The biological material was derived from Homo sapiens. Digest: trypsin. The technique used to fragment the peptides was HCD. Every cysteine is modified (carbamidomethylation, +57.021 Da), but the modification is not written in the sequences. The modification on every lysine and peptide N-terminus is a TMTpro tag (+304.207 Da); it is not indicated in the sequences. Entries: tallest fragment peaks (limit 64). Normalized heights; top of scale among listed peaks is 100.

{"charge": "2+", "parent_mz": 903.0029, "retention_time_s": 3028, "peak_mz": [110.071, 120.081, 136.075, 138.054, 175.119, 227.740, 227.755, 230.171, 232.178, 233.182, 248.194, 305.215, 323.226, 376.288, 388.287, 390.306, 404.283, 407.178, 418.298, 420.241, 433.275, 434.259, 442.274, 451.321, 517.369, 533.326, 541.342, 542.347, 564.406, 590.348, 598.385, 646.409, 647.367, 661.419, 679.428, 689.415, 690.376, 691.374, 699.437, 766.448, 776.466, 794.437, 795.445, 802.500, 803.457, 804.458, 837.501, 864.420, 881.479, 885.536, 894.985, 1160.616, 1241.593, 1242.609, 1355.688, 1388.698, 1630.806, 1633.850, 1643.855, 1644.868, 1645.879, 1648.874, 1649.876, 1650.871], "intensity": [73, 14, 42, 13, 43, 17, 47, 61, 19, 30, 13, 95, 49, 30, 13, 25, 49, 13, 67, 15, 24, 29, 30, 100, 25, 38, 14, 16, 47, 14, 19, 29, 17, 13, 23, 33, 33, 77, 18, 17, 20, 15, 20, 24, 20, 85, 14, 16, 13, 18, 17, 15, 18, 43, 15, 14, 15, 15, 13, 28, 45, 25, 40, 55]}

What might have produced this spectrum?
IDNFSSGTDIK
Estimated confidence: firm

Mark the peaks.
y1 (451.321), y2 (564.406), y3 (679.428), y5 (837.501), b1 (418.298), b2 (533.326), b3 (647.367), b4 (794.437), b5 (881.479), b9 (1241.593), y3-H2O (661.419), a1 (390.306), a4 (766.448), immonium F (120.081), tag ion (305.215)

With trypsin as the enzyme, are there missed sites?
Count: 0.